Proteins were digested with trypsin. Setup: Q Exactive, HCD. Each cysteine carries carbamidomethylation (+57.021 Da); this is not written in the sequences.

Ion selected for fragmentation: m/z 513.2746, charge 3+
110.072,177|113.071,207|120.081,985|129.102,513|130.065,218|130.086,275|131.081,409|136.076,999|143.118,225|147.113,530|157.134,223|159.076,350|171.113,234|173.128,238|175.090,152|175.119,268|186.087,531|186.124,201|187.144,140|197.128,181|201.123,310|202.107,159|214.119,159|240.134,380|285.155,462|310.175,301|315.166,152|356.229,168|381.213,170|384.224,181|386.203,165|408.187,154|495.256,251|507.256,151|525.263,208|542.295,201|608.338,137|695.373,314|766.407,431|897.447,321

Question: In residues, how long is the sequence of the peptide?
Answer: Residues: 15.

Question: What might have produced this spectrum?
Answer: GTVANVVMASLNAYK (very high)

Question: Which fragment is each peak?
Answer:
ion	m/z
y1	147.11
y2	310.18
y3	381.21
y4	495.26
y5	608.34
y6	695.37
y7	766.41
y8	897.45
b2	159.08
b6	542.30
y1-H2O	129.10
y1-NH3	130.09
b3-H2O	240.13
b6-NH3	525.26
a2	131.08
internal VA-CO	143.12
internal VA	171.11
internal TV-CO	173.13
internal AN	186.09
internal NV-CO	186.12
internal TV	201.12
internal NV	214.12
internal VAN	285.16
internal SLN	315.17
internal VANV	384.22
internal TVAN	386.20
immonium Y	136.08

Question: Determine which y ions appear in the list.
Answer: y1, y2, y3, y4, y5, y6, y7 and y8.